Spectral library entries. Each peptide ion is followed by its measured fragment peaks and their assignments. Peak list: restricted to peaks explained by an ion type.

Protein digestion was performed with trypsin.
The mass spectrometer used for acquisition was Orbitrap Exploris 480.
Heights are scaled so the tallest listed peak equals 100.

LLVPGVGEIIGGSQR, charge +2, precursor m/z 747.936
155.08(5) = int(PG)
169.13(7) = int(VP-28)
175.12(2) = y1
197.13(4) = int(VP)
199.18(8) = a2
227.18(16) = b2
254.15(4) = int(VPG)
440.21(3) = int(PGVGE)
504.25(8) = y5
553.30(4) = int(PGVGEI)
617.33(11) = y6
730.42(8) = y7
859.46(3) = y8
916.48(22) = y9
1015.55(5) = y10
1072.57(10) = y11
1151.61(3) = y12-18
1169.63(100) = y12
1268.69(6) = y13
Confidence in the match: 99%

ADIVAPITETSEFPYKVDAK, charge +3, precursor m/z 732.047
129.10(9) = y1-18
169.10(8) = int(AP)
183.15(29) = int(PI-28)
185.17(12) = int(IV-28)
187.07(9) = b2
211.14(15) = int(PI)
213.16(10) = int(IV)
218.15(18) = y2
300.16(44) = b3
312.19(11) = int(PIT)
333.18(11) = y3
389.22(7) = int(PYK)
399.22(16) = b4
432.25(8) = y4
441.23(8) = int(PITE)
674.35(8) = int(PYKVDA)
820.46(45) = y7
967.53(28) = y8
1096.57(14) = y9
1183.60(35) = y10
1284.65(44) = y11
1413.69(25) = y12
1496.72(7) = y13-18
1514.74(88) = y13
1627.83(14) = y14
1706.86(18) = y15-18
1724.89(100) = y15
1795.91(43) = y16
Confidence in the match: 99%